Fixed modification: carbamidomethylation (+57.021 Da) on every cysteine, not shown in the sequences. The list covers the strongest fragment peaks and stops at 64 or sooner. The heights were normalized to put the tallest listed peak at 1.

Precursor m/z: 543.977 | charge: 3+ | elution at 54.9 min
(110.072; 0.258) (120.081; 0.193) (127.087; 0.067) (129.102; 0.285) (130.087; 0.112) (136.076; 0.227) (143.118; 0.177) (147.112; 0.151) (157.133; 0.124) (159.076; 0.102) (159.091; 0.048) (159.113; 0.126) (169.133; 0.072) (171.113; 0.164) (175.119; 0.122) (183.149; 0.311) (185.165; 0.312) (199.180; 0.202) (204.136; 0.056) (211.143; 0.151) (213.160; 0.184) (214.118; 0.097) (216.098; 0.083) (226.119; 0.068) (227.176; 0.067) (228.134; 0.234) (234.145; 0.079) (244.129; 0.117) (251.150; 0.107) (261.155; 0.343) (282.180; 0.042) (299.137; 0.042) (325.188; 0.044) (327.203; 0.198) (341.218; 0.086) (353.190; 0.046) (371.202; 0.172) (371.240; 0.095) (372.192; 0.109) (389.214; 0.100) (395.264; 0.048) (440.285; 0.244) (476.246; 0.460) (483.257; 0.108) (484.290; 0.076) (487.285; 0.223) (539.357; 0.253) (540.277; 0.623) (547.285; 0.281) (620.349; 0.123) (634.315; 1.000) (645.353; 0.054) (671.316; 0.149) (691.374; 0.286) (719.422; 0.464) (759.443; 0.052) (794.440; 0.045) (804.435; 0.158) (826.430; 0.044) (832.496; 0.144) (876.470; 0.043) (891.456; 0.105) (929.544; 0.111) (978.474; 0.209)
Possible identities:
1. VLLNVISSGISASQNK | very strong, 99%
Modifications: none | Theoretical neutral mass: 1628.9097 Da | Intensity explained: 43% | From protein: Neuroglian isoform X1 (411829, A0A7M7MKH7) | Position in protein: 222-237 | Precursor neutral mass: 1628.909 Da
Ion assignments:
(110.072; 0.258)(?) (120.081; 0.193)(?) (127.087; 0.067)(?) (129.102; 0.285)(y1-H2O) (130.087; 0.112)(y1-NH3) (136.076; 0.227)(?) (143.118; 0.177)(?) (147.112; 0.151)(y1) (157.133; 0.124)(?) (159.076; 0.102)(?) (159.091; 0.048)(?) (159.113; 0.126)(?) (169.133; 0.072)(?) (171.113; 0.164)(?) (175.119; 0.122)(?) (183.149; 0.311)(?) (185.165; 0.312)(a2) (199.180; 0.202)(?) (204.136; 0.056)(?) (211.143; 0.151)(?) (213.160; 0.184)(b2) (214.118; 0.097)(?) (216.098; 0.083)(?) (226.119; 0.068)(?) (227.176; 0.067)(?) (228.134; 0.234)(?) (234.145; 0.079)(?) (244.129; 0.117)(y2-NH3) (251.150; 0.107)(?) (261.155; 0.343)(y2) (282.180; 0.042)(?) (299.137; 0.042)(?) (325.188; 0.044)(?) (327.203; 0.198)(int(LNV)) (341.218; 0.086)(int(LLN)) (353.190; 0.046)(?) (371.202; 0.172)(y3-H2O) (371.240; 0.095)(?) (372.192; 0.109)(y3-NH3) (389.214; 0.100)(y3) (395.264; 0.048)(?) (440.285; 0.244)(b4) (476.246; 0.460)(y4) (483.257; 0.108)(?) (484.290; 0.076)(?) (487.285; 0.223)(?) (539.357; 0.253)(b5) (540.277; 0.623)(?) (547.285; 0.281)(y5) (620.349; 0.123)(?) (634.315; 1.000)(y6) (645.353; 0.054)(?) (671.316; 0.149)(?) (691.374; 0.286)(?) (719.422; 0.464)(?) (759.443; 0.052)(?) (794.440; 0.045)(?) (804.435; 0.158)(?) (826.430; 0.044)(?) (832.496; 0.144)(?) (876.470; 0.043)(?) (891.456; 0.105)(y9) (929.544; 0.111)(?) (978.474; 0.209)(y10)

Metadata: Source organism: Apis mellifera. The study asks why honey bees selected for royal jelly production raise far more queens, focusing on sensory differences in nurse bees. Antennal proteomes of nurse bees from unselected Italian bees and royal jelly bees (3 colonies each) were compared by label-free quantification. Digestion protease: trypsin. Data acquired on Q Exactive.